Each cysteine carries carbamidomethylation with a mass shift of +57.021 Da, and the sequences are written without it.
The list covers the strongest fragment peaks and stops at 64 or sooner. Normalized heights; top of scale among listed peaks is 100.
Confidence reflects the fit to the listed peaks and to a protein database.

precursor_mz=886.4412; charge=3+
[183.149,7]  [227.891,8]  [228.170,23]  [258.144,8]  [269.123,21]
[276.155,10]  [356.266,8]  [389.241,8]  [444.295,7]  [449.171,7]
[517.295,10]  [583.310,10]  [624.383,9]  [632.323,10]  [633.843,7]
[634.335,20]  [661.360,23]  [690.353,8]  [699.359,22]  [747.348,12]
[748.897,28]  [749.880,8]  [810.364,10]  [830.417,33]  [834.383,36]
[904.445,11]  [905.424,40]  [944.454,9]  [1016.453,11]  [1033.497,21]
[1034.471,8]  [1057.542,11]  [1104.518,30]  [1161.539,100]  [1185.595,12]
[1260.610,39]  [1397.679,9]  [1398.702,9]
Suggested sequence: KVKPGNPLDTDTMVGAQASN(deam)DQLEK (98%)
Chemical formula: C111H185N31O42S
Calculated monoisotopic mass: 2656.3014 Da
Intensity explained: 72%
Cleavages seen: 16 of 24
Protein: Aldehyde dehydrogenase family protein (MXAN_5040, Q1D2C8)
Taxon: Myxococcus xanthus
Precursor neutral mass: 2656.302 Da
Annotated peaks:
| m/z | ion |
|---|---|
| 1161.539 | y(11) |
| 905.424 | y(8) |
| 1260.610 | y(12) |
| 834.383 | y(7) |
| 1104.518 | y(10) |
| 748.897 | b(14)^2 |
| 228.170 | b(2) |
| 699.359 | b(13)^2 |
| 1033.497 | y(9) |
| 269.123 | internal-PGN |
| 747.348 | y(6) |
| 1016.453 | y(9)-NH3 |
| 583.310 | b(11)^2 |
| 276.155 | y(2) |
| 632.323 | y(5) |
| 517.295 | y(4) |
| 624.383 | b(6) |
| 356.266 | b(3) |
| 690.353 | b(13)-H2O^2 |
| 258.144 | y(2)-H2O |
| 389.241 | y(3) |
| 449.171 | internal-TDTM |
| 633.843 | b(12)^2 |

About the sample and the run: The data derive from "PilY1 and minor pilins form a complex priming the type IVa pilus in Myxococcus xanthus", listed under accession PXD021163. In terms of species, the sample is from Myxococcus xanthus DK 1622. Digested with trypsin. These spectra were measured on Q Exactive.